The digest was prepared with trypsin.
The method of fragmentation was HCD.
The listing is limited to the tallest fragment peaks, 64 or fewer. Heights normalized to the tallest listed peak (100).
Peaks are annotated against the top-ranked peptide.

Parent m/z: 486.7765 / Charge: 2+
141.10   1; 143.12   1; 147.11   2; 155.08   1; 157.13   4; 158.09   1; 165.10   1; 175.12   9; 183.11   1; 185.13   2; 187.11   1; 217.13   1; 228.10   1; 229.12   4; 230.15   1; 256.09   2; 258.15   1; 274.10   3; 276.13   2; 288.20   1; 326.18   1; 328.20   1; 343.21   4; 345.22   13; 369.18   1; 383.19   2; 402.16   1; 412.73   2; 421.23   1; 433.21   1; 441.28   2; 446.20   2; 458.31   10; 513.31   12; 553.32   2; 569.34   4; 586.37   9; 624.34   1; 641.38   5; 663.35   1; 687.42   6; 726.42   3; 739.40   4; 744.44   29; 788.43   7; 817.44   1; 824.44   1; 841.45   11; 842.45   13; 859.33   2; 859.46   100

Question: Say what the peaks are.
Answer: y1 +R (175.12) | y2 +L (288.20) | y3 +G (345.22) | y4 +L (458.31) | y5 +Q (586.37) | y6 +T (687.42) | y7 +G (744.44) | y8 +D (859.46) | b2 +LD (229.12) | y1-NH3 (158.09) | y3-NH3 (328.20) | y4-NH3 (441.28) | y5-NH3 (569.34) | y7-H2O (726.42) | y8-H2O (841.45) | y8-H2O^2 (421.23) | b4-H2O (369.18) | a3 (258.15) | int DGT-H2O (256.09) | int DGT (274.10) | int DGTQ (402.16)

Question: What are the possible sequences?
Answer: LDGTQLGLR
P(correct): 99%

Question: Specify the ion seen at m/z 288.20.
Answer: The ion y2 gives the peak at m/z 288.20; it corresponds to the last 2 residues (LR), charge 1+.

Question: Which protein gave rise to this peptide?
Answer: Uncharacterized protein (AZI87_01290, A0A161PRU2, Bdellovibrio bacteriovorus), residues 42 to 50 (not unique: other genes encoding it, 1).

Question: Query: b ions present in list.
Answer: b2.

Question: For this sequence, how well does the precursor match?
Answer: The error is -1.6 ppm, given a calculated m/z of 486.7773.